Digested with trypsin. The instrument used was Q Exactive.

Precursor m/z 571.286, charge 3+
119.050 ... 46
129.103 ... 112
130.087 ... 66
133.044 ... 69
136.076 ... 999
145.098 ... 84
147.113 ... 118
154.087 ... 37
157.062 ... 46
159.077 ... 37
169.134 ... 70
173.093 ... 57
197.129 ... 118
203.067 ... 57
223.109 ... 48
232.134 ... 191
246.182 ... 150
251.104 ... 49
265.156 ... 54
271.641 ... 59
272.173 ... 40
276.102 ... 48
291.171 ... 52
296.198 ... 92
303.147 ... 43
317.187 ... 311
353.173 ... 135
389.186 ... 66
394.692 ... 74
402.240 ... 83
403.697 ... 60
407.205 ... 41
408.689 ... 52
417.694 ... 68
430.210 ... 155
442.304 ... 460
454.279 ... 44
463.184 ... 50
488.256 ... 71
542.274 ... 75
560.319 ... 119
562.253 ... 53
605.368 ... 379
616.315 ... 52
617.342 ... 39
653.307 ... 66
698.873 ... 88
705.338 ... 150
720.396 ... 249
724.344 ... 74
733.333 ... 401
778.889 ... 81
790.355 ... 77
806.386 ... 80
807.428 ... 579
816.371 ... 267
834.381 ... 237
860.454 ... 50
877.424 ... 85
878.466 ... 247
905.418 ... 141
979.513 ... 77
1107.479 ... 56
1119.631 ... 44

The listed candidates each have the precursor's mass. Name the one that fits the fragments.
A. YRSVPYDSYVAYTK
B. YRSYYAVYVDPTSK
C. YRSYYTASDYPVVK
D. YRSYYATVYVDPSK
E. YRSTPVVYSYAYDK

Best fit: C
Counting the matched b and y ions gives 3 for A, 4 for B, 14 for C, 6 for D and 2 for E.

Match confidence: confident
Peaks accounted for: y1-H2O+ = 129.103, y1-NH3+ = 130.087, imm Y = 136.076, int(TA-CO) = 145.098, y1+ = 147.113, int(AS) = 159.077, int(PV-CO) = 169.134, int(TA) = 173.093, int(PV) = 197.129, int(SD) = 203.067, int(SY-CO) = 223.109, y2+ = 246.182, int(SY) = 251.104, int(PVV) = 296.198, b2-NH3+ = 303.147, b3+ = 407.205, b6-H2O++ = 408.689, b6++ = 417.694, y4+ = 442.304, int(SDYP) = 463.184, y5+ = 605.368, a5+ = 705.338, y6+ = 720.396, b5+ = 733.333, a6+ = 806.386, y7+ = 807.428, b6-H2O+ = 816.371, b6+ = 834.381, y8-H2O+ = 860.454, a7+ = 877.424, y8+ = 878.466, b7+ = 905.418, y9+ = 979.513, b9+ = 1107.479